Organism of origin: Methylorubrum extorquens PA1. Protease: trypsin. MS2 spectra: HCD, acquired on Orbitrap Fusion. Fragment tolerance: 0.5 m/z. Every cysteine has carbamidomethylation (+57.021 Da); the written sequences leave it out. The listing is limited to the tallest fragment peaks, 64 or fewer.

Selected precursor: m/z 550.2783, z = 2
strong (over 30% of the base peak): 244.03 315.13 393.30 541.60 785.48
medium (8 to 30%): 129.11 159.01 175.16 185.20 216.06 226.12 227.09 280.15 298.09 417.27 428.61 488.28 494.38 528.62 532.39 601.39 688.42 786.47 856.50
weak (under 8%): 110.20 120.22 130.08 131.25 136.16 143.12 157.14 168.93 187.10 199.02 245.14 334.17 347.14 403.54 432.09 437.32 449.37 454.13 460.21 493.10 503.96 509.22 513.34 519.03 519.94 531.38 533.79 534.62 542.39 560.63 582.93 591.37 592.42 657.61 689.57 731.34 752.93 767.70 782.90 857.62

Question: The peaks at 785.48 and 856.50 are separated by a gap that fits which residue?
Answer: The distance between the peaks is 71.02, which fits the residue mass of alanine (A), 71.04.

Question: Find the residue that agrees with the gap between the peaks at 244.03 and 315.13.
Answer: The two peaks differ by 71.10; this matches alanine (A), residue mass 71.04.

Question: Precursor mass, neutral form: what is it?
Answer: M = (m/z − 1.00728) × 2 = 1098.542 Da.

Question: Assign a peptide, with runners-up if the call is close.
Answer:
1) NEAPSLAANGR | 99%

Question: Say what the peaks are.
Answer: 175.16 y(1) +R, 417.27 y(4) +ANG, 488.28 y(5) +A, 601.39 y(6) +L, 688.42 y(7) +S, 785.48 y(8) +P, 393.30 y(8)²⁺, 856.50 y(9) +A, 244.03 b(2) +NE, 315.13 b(3) +A, 157.14 y(1)-H2O, 226.12 b(2)-H2O, 227.09 b(2)-NH3, 298.09 b(3)-NH3, 216.06 a(2), 541.60 parent-H2O²⁺, 689.57 y(7) isotope, 786.47 y(8) isotope, 857.62 y(9) isotope

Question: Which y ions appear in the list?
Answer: y1, y4, y5, y6, y7, y8 and y9.